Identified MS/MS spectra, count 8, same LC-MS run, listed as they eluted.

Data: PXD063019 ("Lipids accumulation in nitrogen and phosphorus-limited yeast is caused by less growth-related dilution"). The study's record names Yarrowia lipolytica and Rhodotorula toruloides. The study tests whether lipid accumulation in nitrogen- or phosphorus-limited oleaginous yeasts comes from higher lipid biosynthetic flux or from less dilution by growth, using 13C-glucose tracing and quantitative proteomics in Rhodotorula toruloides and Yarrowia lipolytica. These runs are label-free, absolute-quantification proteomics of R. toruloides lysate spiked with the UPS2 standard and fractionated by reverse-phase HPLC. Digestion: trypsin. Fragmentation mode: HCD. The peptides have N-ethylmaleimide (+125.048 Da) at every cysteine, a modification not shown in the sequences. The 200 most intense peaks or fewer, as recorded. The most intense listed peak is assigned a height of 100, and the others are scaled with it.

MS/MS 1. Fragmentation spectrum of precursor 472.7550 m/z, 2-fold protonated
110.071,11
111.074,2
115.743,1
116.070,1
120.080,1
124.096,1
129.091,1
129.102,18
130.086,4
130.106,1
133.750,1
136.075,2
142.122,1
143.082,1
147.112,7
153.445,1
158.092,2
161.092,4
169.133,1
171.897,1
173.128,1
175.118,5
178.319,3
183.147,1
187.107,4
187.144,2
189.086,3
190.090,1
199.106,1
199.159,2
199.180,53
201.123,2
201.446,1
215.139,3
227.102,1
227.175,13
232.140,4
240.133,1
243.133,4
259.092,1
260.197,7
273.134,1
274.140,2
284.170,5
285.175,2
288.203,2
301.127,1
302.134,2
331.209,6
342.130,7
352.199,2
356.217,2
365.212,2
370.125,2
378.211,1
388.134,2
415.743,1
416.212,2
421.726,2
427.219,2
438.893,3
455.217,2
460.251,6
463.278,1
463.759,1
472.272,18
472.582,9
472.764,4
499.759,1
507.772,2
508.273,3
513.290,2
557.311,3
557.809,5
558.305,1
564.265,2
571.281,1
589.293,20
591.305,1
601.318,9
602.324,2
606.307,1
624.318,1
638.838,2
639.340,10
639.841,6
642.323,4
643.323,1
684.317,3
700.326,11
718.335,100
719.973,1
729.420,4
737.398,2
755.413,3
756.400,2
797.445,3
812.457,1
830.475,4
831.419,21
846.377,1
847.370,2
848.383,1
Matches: {"IIEEEVGR": "almost certain"}
PTMs: none; Precursor neutral mass: 943.495 Da; Order not shown by the fragments: none
Annotated peaks: 158.092 y1-NH3+, 175.118 y1+, 199.180 a2+, 215.139 internal IE-CO, 227.175 b2+, 232.140 y2+, 243.133 internal IE, 259.092 internal EE, 331.209 y3+, 356.217 b3+, 370.125 internal EEE-H2O, 388.134 internal EEE, 416.212 y7++, 460.251 y4+, 571.281 y5-H2O+, 589.293 y5+, 700.326 y6-H2O+, 718.335 y6+, 831.419 y7+

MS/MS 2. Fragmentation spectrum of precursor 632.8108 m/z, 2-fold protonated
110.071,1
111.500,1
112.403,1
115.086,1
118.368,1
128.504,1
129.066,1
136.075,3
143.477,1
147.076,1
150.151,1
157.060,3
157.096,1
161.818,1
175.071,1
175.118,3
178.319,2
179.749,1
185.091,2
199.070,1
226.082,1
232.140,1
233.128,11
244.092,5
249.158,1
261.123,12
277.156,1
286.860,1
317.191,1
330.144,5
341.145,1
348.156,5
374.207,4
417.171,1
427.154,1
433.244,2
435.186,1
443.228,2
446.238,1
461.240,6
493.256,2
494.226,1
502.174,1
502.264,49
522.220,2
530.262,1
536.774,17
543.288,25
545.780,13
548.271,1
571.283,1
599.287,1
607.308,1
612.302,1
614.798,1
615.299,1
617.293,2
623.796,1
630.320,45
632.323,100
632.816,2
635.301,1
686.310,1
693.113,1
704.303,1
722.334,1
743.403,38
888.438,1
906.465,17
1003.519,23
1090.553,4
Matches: {"SSSPYLSPEAAR": "almost certain"}
PTMs: none; Precursor neutral mass: 1263.607 Da; Order not shown by the fragments: none
Annotated peaks: 136.075 immonium Y, 147.076 a2+, 157.060 b2-H2O+, 157.096 internal SP-CO, 175.071 b2+, 175.118 y1+, 185.091 internal SP, 233.128 internal PY-CO, 244.092 b3-H2O+, 249.158 internal YL-CO, 261.123 internal PY, 277.156 internal YL, 317.191 y3+, 330.144 internal SPY-H2O, 341.145 b4-H2O+, 348.156 internal SPY, 374.207 internal PYL, 435.186 internal SSPY, 446.238 y4+, 461.240 internal SPYL, 493.256 y9-H2O++, 494.226 a5+, 502.264 y9++, 522.220 b5+, 536.774 y10-H2O++, 543.288 y5+, 545.780 y10++, 607.308 a6+, 617.293 b6-H2O+, 630.320 y6+, 635.301 b6+, 722.334 b7+, 743.403 y7+, 906.465 y8+, 1003.519 y9+, 1090.553 y10+

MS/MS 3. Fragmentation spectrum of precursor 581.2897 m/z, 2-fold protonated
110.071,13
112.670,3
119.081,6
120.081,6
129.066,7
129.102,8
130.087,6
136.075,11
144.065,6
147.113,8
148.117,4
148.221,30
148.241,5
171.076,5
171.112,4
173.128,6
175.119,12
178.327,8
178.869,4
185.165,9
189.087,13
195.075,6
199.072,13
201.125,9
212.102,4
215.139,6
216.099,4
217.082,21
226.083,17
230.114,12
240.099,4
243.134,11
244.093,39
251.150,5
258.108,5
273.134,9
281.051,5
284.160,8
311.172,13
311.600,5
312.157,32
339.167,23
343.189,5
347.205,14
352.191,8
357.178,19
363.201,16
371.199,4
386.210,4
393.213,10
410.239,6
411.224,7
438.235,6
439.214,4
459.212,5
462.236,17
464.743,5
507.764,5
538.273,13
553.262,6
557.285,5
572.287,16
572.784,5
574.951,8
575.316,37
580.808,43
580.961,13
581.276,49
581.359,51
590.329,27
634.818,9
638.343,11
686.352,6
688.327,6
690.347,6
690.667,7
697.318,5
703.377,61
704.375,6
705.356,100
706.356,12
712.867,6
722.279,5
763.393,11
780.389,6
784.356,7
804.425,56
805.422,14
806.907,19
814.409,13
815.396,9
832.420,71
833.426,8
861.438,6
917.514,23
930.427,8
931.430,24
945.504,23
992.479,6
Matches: {"DTLEQIDTAR": "almost certain"}
PTMs: none; Precursor neutral mass: 1160.565 Da; Order not shown by the fragments: D1-T2, T8-A9
Annotated peaks: 175.119 y1+, 189.087 a2+, 199.072 b2-H2O+, 217.082 b2+, 312.157 b3-H2O+, 343.189 y6-H2O++, 347.205 y3+, 352.191 y6++, 357.178 internal QID, 459.212 b4+, 462.236 y4+, 464.743 y8-NH3++, 572.287 p-H2O++, 572.784 p-H2O++ 13C, 575.316 y5+, 686.352 y6-NH3+, 703.377 y6+, 704.375 y6+ 13C, 814.409 y7-H2O+, 815.396 y7-NH3+, 832.420 y7+, 833.426 y7+ 13C, 945.504 y8+

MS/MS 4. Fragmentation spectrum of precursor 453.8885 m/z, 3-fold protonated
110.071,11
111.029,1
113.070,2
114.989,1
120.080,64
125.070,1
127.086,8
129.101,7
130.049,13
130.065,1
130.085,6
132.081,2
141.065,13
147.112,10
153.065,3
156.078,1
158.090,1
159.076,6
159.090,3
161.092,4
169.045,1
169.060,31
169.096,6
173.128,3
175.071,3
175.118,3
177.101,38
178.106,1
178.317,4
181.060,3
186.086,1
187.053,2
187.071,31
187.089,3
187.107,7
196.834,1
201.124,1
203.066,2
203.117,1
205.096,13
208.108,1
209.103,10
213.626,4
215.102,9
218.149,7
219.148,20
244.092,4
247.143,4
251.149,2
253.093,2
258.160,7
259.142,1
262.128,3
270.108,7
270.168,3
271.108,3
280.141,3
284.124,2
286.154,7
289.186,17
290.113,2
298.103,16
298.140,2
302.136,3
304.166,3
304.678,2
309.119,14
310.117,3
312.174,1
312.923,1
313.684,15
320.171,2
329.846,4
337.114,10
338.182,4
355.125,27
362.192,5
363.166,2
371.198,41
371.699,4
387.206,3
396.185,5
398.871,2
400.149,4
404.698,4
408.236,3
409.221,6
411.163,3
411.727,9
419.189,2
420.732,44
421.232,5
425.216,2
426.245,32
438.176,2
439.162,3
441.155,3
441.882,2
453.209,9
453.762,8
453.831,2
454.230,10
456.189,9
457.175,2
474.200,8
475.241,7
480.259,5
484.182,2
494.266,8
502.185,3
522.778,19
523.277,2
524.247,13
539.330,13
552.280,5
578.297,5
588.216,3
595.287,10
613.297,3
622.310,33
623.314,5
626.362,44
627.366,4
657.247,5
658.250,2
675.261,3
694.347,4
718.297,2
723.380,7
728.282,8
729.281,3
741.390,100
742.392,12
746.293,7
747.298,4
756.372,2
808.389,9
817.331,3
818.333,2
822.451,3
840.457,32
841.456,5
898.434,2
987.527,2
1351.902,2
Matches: {"EGEGFVDSIHAAK": "almost certain"}
PTMs: none; Precursor neutral mass: 1358.644 Da; Order not shown by the fragments: E1-G2
Annotated peaks: 110.071 immonium H, 120.080 immonium F, 129.101 y1-H2O+, 130.085 y1-NH3+, 147.112 y1+, 159.076 a2+, 169.060 b2-H2O+, 175.071 internal DS-CO, 177.101 internal GF-CO, 178.106 internal GF-CO 13C, 187.071 b2+, 187.107 internal VD-CO, 201.124 y2-NH3+, 203.066 internal DS, 205.096 internal GF, 209.103 internal HA, 213.626 y4++, 215.102 internal VD, 218.149 y2+, 219.148 internal FV-CO, 244.092 internal GEG, 247.143 internal FV, 251.149 internal IH, 270.168 y5++, 280.141 internal HAA, 284.124 internal VDS-H2O, 289.186 y3+, 298.103 b3-H2O+, 302.136 internal VDS, 304.166 internal GFV, 304.678 y6-H2O++, 313.684 y6++, 320.171 internal SIH-H2O, 338.182 internal SIH, 355.125 b4-H2O+, 362.192 y7-H2O++, 371.198 y7++, 371.699 y7++ 13C, 408.236 y4-H2O+, 409.221 y4-NH3+, 411.727 y8-H2O++, 419.189 internal GFVD, 420.732 y8++, 421.232 y8++ 13C, 426.245 y4+, 453.209 internal DSIH, 494.266 y9++, 522.778 y10++, 523.277 y10++ 13C, 539.330 y5+, 578.297 y11-H2O++, 626.362 y6+, 627.366 y6+ 13C, 723.380 y7-H2O+, 741.390 y7+, 742.392 y7+ 13C, 822.451 y8-H2O+, 840.457 y8+, 841.456 y8+ 13C, 987.527 y9+

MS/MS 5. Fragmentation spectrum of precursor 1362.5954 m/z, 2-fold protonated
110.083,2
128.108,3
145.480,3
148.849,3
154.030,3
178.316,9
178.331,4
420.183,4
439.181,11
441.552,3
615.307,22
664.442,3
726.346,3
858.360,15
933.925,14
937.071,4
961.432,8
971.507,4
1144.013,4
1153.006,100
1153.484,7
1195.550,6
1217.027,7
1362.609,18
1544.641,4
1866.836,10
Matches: {"YQQPPDEPPQAYDAYSMQPQENK": "highly likely"}
PTMs: none; Precursor neutral mass: 2723.176 Da; Order not shown by the fragments: Y1-Q2, P4-E7, P8-Q10, A11-D13, A14-Y15, S16-Q18, P19-K23
Annotated peaks: 420.183 b3+, 439.181 internal PPDE, 615.307 y5+, 726.346 y6-NH3+, 858.360 b7+, 933.925 y16++, 961.432 y8+, 1144.013 y20-H2O++, 1153.006 y20++, 1195.550 y10+, 1217.027 y21++, 1544.641 y13+, 1866.836 y16+

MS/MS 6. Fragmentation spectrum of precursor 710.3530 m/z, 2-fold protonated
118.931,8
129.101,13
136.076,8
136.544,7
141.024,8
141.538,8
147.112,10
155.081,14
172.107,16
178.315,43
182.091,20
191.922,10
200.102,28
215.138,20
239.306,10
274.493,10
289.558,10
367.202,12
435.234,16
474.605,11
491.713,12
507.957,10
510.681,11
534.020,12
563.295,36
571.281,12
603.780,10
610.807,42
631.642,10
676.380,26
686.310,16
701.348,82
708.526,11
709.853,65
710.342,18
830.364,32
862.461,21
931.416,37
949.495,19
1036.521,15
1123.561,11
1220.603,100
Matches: {"QAPSSSWIGAPYR": "almost certain"}
PTMs: none; Precursor neutral mass: 1418.691 Da; Order not shown by the fragments: Q1-A2, G9-A10, P11-R13
Annotated peaks: 136.076 immonium Y, 172.107 a2+, 182.091 b2-H2O+, 200.102 b2+, 435.234 y3+, 563.295 y5+, 610.807 y11++, 676.380 y6+, 701.348 p-H2O++, 862.461 y7+, 949.495 y8+, 1036.521 y9+, 1123.561 y10+, 1220.603 y11+

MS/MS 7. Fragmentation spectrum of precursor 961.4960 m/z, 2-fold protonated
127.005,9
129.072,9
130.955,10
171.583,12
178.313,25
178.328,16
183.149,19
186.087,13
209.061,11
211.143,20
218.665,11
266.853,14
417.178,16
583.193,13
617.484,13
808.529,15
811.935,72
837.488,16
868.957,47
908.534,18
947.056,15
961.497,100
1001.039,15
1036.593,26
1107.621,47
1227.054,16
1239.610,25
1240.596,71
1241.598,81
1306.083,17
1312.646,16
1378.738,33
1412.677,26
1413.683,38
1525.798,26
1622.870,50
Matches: {"NANPFGDVAQADVHLVVR": "highly likely"}
PTMs: none; Precursor neutral mass: 1920.977 Da; Order not shown by the fragments: N1-A2, G6-V8, D12-R18
Annotated peaks: 186.087 b2+, 417.178 internal PFGD, 811.935 y15++, 837.488 y7+, 868.957 y16++, 908.534 y8+, 961.497 p++, 1036.593 y9+, 1107.621 y10+, 1378.738 y13+, 1525.798 y14+, 1622.870 y15+

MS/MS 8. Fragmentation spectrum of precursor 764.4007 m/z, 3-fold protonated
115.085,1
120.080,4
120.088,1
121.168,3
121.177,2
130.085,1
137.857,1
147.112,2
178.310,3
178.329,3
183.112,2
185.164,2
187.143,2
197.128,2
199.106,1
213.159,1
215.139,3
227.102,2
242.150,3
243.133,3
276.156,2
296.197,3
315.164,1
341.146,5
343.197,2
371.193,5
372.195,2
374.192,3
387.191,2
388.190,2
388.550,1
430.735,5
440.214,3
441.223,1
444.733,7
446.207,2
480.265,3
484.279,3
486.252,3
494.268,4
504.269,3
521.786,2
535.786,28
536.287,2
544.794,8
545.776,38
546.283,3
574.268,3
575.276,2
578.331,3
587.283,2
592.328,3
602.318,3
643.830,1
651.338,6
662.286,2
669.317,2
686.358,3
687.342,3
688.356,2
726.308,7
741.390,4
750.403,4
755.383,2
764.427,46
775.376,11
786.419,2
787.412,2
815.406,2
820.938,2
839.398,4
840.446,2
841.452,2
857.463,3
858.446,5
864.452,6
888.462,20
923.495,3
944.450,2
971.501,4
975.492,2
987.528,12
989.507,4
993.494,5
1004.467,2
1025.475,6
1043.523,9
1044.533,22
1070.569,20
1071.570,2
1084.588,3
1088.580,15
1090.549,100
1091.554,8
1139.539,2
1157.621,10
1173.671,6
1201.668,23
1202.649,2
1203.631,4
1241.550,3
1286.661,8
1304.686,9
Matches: {"FGGDREIIVTLPENVFVEEK": "almost certain"}
PTMs: none; Precursor neutral mass: 2290.180 Da; Order not shown by the fragments: F1-E6, V17-E18
Annotated peaks: 120.080 immonium F, 130.085 y1-NH3+, 147.112 y1+, 185.164 internal IV-CO, 187.143 internal TL-CO, 197.128 internal TL-H2O, 199.106 internal PE-CO, 213.159 internal IV, 215.139 internal TL, 227.102 internal PE, 243.133 internal EI, 276.156 y2+, 341.146 internal PEN, 387.191 y3-H2O+, 388.190 b7++, 440.214 internal PENV, 444.733 b8++, 486.252 y4-H2O+, 494.268 b9++, 504.269 y4+, 535.786 b10-H2O++, 536.287 b10-H2O++ 13C, 544.794 b10++, 545.776 y9++, 546.283 y9++ 13C, 587.283 internal PENVF, 592.328 b11-H2O++, 602.318 y10++, 643.830 y11-H2O++, 651.338 y5+, 662.286 b6+, 686.358 internal PENVFV, 750.403 y6+, 775.376 b7+, 820.938 b15++, 864.452 y7+, 888.462 b8+, 975.492 y8-H2O+, 987.528 b9+, 993.494 y8+, 1070.569 b10-H2O+, 1071.570 b10-H2O+ 13C, 1088.580 b10+, 1090.549 y9+, 1091.554 y9+ 13C, 1173.671 a11+, 1201.668 b11+, 1203.631 y10+, 1286.661 y11-H2O+, 1304.686 y11+